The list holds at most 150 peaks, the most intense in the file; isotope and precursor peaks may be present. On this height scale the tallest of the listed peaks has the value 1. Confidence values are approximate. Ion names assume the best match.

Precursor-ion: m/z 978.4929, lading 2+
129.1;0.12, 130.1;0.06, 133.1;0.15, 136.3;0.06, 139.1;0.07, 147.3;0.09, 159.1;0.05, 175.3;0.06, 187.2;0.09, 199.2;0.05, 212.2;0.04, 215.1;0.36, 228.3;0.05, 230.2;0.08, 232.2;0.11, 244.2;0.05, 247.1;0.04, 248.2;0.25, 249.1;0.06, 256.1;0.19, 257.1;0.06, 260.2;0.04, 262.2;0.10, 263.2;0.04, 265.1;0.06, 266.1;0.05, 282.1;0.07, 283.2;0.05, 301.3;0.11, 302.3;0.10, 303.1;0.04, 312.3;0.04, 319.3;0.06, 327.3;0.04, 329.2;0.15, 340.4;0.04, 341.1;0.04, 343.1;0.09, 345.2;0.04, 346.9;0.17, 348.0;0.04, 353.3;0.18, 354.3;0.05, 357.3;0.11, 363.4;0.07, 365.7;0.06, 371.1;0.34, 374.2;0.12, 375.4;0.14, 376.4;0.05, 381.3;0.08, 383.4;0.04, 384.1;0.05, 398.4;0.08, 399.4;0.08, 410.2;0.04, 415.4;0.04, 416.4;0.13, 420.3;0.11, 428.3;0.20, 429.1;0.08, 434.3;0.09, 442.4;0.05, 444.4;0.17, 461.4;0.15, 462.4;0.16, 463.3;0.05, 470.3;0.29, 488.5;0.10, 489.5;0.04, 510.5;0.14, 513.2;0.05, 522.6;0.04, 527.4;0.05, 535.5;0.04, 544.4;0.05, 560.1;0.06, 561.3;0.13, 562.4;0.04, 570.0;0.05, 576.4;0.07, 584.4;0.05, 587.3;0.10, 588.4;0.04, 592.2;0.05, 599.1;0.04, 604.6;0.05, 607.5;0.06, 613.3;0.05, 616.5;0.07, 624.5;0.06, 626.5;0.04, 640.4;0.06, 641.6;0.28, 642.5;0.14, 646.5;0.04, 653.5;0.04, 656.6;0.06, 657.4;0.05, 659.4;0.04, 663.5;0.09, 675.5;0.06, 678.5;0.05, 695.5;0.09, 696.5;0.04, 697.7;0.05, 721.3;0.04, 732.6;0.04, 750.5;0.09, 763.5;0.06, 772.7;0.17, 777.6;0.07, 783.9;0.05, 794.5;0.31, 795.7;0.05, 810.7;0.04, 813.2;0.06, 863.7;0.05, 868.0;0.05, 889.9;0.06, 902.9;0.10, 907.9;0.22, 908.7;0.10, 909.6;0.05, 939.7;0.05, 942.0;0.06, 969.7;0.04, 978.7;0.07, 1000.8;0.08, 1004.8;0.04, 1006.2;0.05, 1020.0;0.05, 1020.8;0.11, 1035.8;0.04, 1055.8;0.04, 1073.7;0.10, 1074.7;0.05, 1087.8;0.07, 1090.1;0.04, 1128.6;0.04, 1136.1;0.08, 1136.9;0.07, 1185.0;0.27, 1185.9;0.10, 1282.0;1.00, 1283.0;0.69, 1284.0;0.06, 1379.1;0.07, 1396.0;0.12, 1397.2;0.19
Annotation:
y1 +K: 147.3
y2 +D: 262.2
y3 +L: 375.4
y4 +I: 488.5
y9: 1000.8
y10 +S: 1087.8
y11 +P: 1185.0
y12 +P: 1282.0
y13 +N: 1396.0
b2 +DV: 215.1
b4 +SC[+57.0215]: 462.4
b5 +V: 561.3
b6 +N: 675.5
b10: 1055.8
b4-H2O: 444.4
b9-NH3: 939.7
a2: 187.2
y6-NH3 or y12++: 641.6
y7 or b7: 772.7
y3 iso1: 376.4
b4 iso1: 463.3
y4 iso1: 489.5
b5 iso1: 562.4
y11 iso1: 1185.9
y12 iso1: 1283.0
Candidate peptides:
- DVSC[+57.0215]VNPPSVENAVILDK - 99%
Calculated mass: 1954.9670 Da
Precursor mass error: +2.2 ppm
Matched intensity: 31%
Bond coverage: 12 of 17
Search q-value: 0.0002
Residues whose order the peaks leave open: D1-V2, S3-C4, E11-V14

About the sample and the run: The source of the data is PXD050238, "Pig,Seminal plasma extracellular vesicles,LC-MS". The sample under study is from Sus scrofa domesticus. The sample: strain: Yorkshire; material: seminal plasma extracellular vesicles; extract: ultracentrifugation-isolated vesicles, urea lysis, FASP trypsin digest. The proteins underwent trypsin digestion. Instrument used: Orbitrap Fusion. Fragmentation used: HCD. Fragment tolerance: 0.5 m/z.